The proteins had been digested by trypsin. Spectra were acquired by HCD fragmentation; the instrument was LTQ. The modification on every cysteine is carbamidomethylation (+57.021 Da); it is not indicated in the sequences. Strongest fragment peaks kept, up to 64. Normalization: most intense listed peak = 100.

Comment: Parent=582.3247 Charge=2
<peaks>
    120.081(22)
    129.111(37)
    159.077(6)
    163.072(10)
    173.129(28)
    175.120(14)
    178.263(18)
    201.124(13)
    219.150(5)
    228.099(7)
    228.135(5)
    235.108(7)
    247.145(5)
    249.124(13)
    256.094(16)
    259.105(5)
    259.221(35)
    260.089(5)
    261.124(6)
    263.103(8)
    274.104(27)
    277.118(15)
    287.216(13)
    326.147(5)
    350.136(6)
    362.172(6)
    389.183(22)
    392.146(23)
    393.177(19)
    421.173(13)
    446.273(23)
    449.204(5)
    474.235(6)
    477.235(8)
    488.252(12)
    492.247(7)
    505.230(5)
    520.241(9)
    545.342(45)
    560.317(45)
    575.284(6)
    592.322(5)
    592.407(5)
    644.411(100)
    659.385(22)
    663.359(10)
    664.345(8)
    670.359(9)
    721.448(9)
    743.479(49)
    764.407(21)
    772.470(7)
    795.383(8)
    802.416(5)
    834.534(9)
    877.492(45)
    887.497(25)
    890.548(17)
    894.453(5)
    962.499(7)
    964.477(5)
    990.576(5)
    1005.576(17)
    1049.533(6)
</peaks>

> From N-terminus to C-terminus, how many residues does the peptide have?
11 residues long.

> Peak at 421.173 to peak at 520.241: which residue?
Delta = 99.068; match: valine (V) (residue mass 99.068).

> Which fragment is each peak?
Imm-F at 120.08, b2 at 159.08, y1 at 175.12, b3-18 at 256.09, b3 at 274.10, internal-SDF at 350.14, internal-DFV at 362.17, a4 at 393.18, b4 at 421.17, y4 at 446.27, internal-SDFV at 449.20, a5 at 492.25, b5 at 520.24, y5 at 545.34, y6 at 644.41, y7 at 743.48, y8 at 890.55, y9 at 1005.58

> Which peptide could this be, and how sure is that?
- ASDFVVVSLAR (99%)

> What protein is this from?
Large ribosomal subunit protein uL15 (rplO, Q2K9J7), residues 70 to 80.

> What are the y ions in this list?
y1, y4, y5, y6, y7, y8 and y9.

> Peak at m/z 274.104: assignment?
m/z 274.104 = b3; the first 3 residues (ASD), charge 1+.